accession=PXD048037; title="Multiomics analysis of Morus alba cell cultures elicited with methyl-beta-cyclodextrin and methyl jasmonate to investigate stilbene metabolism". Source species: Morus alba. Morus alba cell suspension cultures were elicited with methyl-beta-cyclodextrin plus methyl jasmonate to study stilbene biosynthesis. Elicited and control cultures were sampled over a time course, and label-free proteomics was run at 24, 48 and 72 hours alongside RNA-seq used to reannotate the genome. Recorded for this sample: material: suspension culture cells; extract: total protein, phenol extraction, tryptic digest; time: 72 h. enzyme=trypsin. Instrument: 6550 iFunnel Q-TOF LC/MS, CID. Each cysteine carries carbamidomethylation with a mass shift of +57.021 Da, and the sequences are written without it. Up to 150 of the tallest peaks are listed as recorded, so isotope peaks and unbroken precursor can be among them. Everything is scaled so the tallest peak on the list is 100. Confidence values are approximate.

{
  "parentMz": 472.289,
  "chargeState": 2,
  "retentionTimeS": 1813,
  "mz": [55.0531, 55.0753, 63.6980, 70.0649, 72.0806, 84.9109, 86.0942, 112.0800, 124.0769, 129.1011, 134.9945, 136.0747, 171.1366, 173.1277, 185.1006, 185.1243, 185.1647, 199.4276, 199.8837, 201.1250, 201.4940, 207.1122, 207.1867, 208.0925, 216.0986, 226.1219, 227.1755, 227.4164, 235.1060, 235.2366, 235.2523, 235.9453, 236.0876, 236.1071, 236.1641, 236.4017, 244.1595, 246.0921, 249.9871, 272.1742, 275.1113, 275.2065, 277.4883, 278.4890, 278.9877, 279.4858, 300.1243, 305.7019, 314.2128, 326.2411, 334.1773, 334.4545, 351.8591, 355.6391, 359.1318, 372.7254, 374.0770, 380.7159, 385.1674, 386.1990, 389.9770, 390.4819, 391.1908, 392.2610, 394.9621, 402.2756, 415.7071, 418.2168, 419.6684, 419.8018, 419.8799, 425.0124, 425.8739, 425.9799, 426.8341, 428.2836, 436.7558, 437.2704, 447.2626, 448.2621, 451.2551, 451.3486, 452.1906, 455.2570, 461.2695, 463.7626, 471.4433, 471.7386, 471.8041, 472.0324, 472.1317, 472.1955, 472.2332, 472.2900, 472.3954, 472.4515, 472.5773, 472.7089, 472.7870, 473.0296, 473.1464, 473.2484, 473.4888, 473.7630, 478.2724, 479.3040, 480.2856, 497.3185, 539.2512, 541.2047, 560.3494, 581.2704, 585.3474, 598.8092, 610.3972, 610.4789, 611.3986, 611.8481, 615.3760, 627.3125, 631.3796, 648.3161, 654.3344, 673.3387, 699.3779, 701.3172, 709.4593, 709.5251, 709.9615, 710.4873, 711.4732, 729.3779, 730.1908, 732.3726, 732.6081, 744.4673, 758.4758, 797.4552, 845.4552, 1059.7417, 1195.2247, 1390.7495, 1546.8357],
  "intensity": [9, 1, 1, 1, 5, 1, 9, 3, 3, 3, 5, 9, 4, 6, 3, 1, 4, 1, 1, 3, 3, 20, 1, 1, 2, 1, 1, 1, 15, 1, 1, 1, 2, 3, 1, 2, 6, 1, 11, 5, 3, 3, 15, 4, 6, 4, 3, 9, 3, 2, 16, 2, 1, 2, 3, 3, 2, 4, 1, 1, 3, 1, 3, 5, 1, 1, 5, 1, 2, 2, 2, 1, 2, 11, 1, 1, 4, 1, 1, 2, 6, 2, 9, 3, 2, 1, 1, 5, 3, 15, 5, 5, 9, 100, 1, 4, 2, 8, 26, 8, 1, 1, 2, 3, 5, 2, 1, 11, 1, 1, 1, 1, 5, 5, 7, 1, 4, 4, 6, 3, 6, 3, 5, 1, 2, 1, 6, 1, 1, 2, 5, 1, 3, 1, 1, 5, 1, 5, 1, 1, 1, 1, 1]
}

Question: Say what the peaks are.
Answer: 244.16 y(2) | 497.32 y(4) | 610.40 y(5) | 305.70 y(5)++ | 709.46 y(6) | 235.11 b(2) | 334.18 b(3) | 447.26 b(4) | 797.46 b(7) | 129.10 y(1)-H2O | 479.30 y(4)-H2O | 480.29 y(4)-NH3 | 207.11 a(2) | 463.76 prec-NH3++ | 70.06 imm. P | 72.08 imm. V | 86.09 imm. L/I | 136.07 imm. Y | 611.40 y(5) iso1

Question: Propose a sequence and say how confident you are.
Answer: AYVLPRPK (prob. 0.90)

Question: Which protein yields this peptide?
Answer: 60S ribosomal protein L4 (L484_003849, W9S2S7, Morus notabilis), residues 283 to 290.

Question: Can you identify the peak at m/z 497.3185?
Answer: m/z: 497.3185 | Ion: y(4) | Description: the last 4 residues (PRPK), charge 1+

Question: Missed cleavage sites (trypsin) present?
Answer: Count: 0.